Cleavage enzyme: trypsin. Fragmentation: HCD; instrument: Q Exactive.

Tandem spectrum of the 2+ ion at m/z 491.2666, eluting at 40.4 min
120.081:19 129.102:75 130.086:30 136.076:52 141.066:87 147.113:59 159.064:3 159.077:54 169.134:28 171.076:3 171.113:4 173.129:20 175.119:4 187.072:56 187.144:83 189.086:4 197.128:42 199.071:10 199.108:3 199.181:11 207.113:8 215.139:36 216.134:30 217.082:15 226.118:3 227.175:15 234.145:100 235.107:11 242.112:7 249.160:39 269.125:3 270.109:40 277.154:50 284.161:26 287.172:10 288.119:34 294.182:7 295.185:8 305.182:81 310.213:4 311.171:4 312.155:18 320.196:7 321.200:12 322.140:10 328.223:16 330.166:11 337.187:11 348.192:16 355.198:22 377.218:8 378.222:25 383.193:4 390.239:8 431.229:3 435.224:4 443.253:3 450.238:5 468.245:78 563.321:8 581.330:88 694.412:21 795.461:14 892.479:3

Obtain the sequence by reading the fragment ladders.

Precursor m/z 491.2666, charge 2+, neutral mass 980.519 Da.

For the y series, read from the C-terminus and start from water plus a proton (19.018):
y1 147.113: +128.095 = K
y2 234.145: +87.032 = S
y3 305.182: +71.037 = A
y4 468.245: +163.063 = Y
y5 581.330: +113.085 = L/I
y6 694.412: +113.082 = L/I
y7 795.461: +101.049 = T
From the end of the y ladder to the whole peptide (MH+): 186.06 = a gap, perhaps W, or A + D, or E + G

b series, reading in from the N-terminus, initial value a proton (1.007):
b(n) 187.072: +186.065 = a gap, perhaps W, or A + D, or E + G
b(n) 288.119: +101.047 = T

From these steps alone: [186.065]TLLYASK. L is written for L/I.

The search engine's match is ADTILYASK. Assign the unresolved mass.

- AD: calculated 186.064, observed 186.065
Total: 980.518 Da calculated, 980.519 Da from the precursor.

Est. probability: 99%
What each peak is: 129.102 = y(1)-H2O | 130.086 = y(1)-NH3 | 136.076 = Imm-Y | 147.113 = y(1) | 159.077 = a(2) | 187.072 = b(2) | 187.144 = int TI-CO | 189.086 = int DT-CO | 197.128 = int TI-H2O | 199.071 = int DT-H2O | 199.181 = int IL-CO | 207.113 = int YA-CO | 215.139 = int TI | 216.134 = y(2)-H2O | 217.082 = int DT | 227.175 = int IL | 234.145 = y(2) | 235.107 = int YA | 249.160 = int LY-CO | 270.109 = b(3)-H2O | 277.154 = int LY | 287.172 = y(3)-H2O | 288.119 = b(3) | 305.182 = y(3) | 310.213 = int TIL-H2O | 312.155 = int DTI-H2O | 322.140 = int YAS | 328.223 = int TIL | 330.166 = int DTI | 348.192 = int LYA | 383.193 = b(4)-H2O | 390.239 = int ILY | 435.224 = int LYAS | 443.253 = int DTIL | 450.238 = y(4)-H2O | 468.245 = y(4) | 563.321 = y(5)-H2O | 581.330 = y(5) | 694.412 = y(6) | 795.461 = y(7) | 892.479 = y(8)-H2O